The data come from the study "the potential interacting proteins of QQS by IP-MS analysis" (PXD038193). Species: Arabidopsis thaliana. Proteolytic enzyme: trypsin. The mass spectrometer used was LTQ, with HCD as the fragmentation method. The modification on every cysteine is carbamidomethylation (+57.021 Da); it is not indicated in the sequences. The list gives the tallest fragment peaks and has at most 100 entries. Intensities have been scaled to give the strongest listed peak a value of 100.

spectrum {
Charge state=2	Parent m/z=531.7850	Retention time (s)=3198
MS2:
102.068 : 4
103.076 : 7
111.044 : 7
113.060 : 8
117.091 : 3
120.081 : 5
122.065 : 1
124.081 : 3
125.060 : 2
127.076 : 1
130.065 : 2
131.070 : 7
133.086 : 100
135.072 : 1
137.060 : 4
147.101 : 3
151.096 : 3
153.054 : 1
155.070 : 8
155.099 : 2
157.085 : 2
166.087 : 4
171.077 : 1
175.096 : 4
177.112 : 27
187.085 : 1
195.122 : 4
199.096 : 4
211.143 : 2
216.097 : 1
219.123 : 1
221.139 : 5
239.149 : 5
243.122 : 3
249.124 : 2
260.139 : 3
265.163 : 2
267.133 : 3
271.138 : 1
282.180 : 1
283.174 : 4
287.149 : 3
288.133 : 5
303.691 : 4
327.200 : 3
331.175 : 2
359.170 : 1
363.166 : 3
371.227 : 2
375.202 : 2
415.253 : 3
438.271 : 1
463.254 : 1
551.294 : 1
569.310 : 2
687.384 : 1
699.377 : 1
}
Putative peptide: TWAPLLNTF
Assignment confidence: leaning, 70%
Other candidates: something else [doubtful, 30%]
Observed mass: 1061.555 Da
Peak assignments: 120.081 immonium F, 166.087 y1, 249.124 y2-H2O, 260.139 a2, 267.133 y2, 288.133 b2, 331.175 a3, 359.170 b3, 363.166 y3-H2O, 551.294 b5-H2O, 569.310 b5